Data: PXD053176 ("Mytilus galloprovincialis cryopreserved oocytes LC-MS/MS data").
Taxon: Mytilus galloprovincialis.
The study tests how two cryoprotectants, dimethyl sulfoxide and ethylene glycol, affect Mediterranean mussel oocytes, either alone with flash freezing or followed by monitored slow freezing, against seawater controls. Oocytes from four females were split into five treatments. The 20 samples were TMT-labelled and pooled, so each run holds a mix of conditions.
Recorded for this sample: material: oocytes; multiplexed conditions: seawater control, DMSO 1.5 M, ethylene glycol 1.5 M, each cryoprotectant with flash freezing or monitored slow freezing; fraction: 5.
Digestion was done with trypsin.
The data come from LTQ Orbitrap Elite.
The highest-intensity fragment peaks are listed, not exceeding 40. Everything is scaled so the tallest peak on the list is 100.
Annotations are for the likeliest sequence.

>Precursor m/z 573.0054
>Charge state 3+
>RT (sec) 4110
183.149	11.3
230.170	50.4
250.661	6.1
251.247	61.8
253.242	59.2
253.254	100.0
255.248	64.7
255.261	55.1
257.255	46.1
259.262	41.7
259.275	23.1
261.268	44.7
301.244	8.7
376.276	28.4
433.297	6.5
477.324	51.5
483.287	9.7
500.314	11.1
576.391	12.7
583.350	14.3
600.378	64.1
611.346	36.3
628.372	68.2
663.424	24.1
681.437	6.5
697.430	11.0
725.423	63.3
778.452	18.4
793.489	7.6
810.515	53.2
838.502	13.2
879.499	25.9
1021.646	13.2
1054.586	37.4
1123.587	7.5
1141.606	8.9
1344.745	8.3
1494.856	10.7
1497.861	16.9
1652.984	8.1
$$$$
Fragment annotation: y1+ +K(+229.16) at 376.276, y2+ +T at 477.324, y3+ +V at 576.391, y4+ +S at 663.424, y5+ +D at 778.452, y6+ +T at 879.499, b3+ +(+229.16)-RGG at 500.314, b3++ at 250.661, b4+ +Q at 628.372, b5+ +P at 725.423, b6+ +I at 838.502, b8+ +TD at 1054.586, b9+ +S at 1141.606, b3-NH3+ at 483.287, b4-NH3+ at 611.346, a4+ at 600.378, a5+ at 697.430, a6+ at 810.515, intact tag at 230.170
Proposed peptide: (+229.16)-RGGQPITDSVTK(+229.16)
Confidence in the match: confident, 99%
Other possibilities: none in contention
Explained intensity: 49%
Bonds covered: 9 of 11
Observed mass: 1715.994 Da
Stretches of unproven order: R1-G3